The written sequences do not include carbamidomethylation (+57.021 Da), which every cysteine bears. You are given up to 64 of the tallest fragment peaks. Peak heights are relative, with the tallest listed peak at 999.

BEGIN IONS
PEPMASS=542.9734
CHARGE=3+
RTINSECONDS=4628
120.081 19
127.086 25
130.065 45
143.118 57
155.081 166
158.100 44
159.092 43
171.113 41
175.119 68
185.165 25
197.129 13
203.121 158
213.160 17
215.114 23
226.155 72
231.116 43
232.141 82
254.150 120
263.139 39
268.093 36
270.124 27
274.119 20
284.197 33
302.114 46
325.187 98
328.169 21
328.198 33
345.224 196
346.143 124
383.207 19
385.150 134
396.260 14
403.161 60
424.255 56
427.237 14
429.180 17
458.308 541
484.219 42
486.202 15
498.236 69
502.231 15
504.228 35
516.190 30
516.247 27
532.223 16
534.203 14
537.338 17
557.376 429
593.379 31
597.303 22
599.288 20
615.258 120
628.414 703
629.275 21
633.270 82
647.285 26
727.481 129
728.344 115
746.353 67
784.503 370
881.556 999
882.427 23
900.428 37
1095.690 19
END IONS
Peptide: MVDWTIPGVAVILGR
Posterior probability: 0.99
Mods: none
Chemical formula: C75H123N19O19S
Precursor error: +1.3 ppm
Bond coverage: 13 of 14
Precursor neutral mass: 1625.898 Da
Order taken from the database: M1-V2
Labelled peaks: {"PG-CO internal": 127.086, "VA-CO internal": 143.118, "PG internal": 155.081, "immonium W": 159.092, "VA internal": 171.113, "y1": 175.119, "VI-CO internal": 185.165, "a2": 203.121, "VI internal": 213.160, "y2-NH3": 215.114, "b2": 231.116, "y2": 232.141, "PGV internal": 254.150, "DW-CO internal": 274.119, "AVI internal": 284.197, "DW internal": 302.114, "PGVA internal": 325.187, "y3-NH3": 328.198, "y3": 345.224, "b3": 346.143, "DWT-H2O internal": 385.150, "DWT internal": 403.161, "PGVAV internal": 424.255, "y4": 458.308, "VDWT internal": 502.231, "a4": 504.228, "DWTI internal": 516.247, "b4": 532.223, "PGVAVI internal": 537.338, "y5": 557.376, "b5-H2O": 615.258, "y6": 628.414, "b5": 633.270, "y7": 727.481, "b6-H2O": 728.344, "b6": 746.353, "y8": 784.503, "y9": 881.556, "b8": 900.428, "y11": 1095.690}

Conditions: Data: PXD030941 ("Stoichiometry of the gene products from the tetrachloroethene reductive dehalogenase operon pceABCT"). Digested with trypsin. Spectrometer: Orbitrap Exploris 480.